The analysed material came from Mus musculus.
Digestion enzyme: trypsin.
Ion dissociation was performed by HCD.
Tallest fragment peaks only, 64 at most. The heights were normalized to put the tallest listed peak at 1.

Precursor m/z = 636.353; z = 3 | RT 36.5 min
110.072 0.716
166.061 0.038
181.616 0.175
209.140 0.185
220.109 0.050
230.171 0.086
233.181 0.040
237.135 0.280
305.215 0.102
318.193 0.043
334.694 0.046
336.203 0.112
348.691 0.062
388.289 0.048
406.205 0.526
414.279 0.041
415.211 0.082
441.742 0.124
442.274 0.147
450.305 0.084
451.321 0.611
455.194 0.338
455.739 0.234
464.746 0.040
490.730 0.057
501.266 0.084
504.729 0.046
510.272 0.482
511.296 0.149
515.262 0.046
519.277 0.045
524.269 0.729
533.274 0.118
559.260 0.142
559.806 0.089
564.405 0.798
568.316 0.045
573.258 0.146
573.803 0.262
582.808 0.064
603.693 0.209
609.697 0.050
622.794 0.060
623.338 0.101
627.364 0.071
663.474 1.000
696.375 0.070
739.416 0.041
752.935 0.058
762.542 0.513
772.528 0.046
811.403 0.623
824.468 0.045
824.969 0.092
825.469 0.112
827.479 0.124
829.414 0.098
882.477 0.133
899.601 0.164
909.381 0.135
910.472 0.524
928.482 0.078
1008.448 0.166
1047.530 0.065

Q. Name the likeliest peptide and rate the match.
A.
1. (+304.21)-HS(+79.97)GQDVHVVLK(+304.21), probability 99%

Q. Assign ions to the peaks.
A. 663.474 (y3), 564.405 (y2), 524.269 (b7-98(2+)), 110.072 (imm(H)), 811.403 (b5-98), 451.321 (y1), 406.205 (b5-98(2+)), 910.472 (b6-98), 762.542 (y4), 455.194 (b5(2+)), 237.135 (internal VH), 573.803 (b8-98(2+)), 455.739 (b6-98(2+)), 603.693 (p-98(3+)), 209.140 (internal VH-28), 1008.448 (b6), 899.601 (y5), 511.296 (b2-98), 442.274 (b1), 573.258 (b7(2+)), 909.381 (b5), 336.203 (internal VHV), 305.215 (tag ion), 623.338 (b9-98(2+)), 450.305 (y5(2+)), 696.375 (b4-98), 1047.530 (b7-98), 348.691 (b4-98(2+)), 622.794 (b8(2+)), 504.729 (b6(2+)), 568.316 (b3-98), 414.279 (a1)